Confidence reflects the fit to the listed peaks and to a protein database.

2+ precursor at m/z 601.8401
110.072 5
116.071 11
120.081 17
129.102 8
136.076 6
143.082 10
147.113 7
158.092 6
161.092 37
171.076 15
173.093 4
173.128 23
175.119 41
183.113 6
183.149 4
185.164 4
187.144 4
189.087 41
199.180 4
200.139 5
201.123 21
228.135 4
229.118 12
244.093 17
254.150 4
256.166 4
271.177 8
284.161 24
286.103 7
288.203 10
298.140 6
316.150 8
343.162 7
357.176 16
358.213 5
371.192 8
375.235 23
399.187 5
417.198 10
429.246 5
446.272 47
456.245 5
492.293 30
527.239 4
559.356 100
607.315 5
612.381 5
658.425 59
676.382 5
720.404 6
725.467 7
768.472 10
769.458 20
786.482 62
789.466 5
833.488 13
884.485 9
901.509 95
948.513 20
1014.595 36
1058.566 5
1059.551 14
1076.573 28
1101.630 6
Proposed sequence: TSLDQVLASLR
ID confidence: 99%
Mods: none
Molecular formula: C51H91N15O18
Calculated monoisotopic mass: 1201.6667 Da
Precursor mass error: -0.8 ppm
Intensity explained: 76%
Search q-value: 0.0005
Protein match: Uncharacterized protein LOC118276642 (LOC118276642, A0A9R0DYB3)
Position in protein: 1011-1021
Species: Spodoptera frugiperda
Observed mass: 1201.666 Da
Residues whose order the peaks leave open: none
Matched peaks: y1 175.119, y2 288.203, y3 375.235, y4 446.272, y5 559.356, y6 658.425, y7 786.482, y8 901.509, y9 1014.595, y10 1101.630, b2 189.087, b4 417.198, y1-17 158.092, y2-17 271.177, y4-17 429.246, y7-18 768.472, y7-17 769.458, y8-17 884.485, b2-18 171.076, b3-18 284.161, b4-18 399.187, a2 161.092, int(SL-28) 173.128, int(SL-18) 183.113, int(QV-28) 200.139, int(SL) 201.123, int(QV) 228.135, int(LD) 229.118, int(DQ) 244.093, int(SLD-18) 298.140, int(SLD) 316.150, int(DQV) 343.162, int(LDQ) 357.176, int(LDQV) 456.245

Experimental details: The study covers Spodoptera frugiperda and Trichoplusia ni. Experimental condition: strain: Sf21; material: cells; extract: tryptic peptides, high pH reversed-phase prefractionated; method: MaxQuant Andromeda peak list, HCD FTMS. Enzyme: trypsin. The software merged each recognised isotope cluster into one peak at charge 1.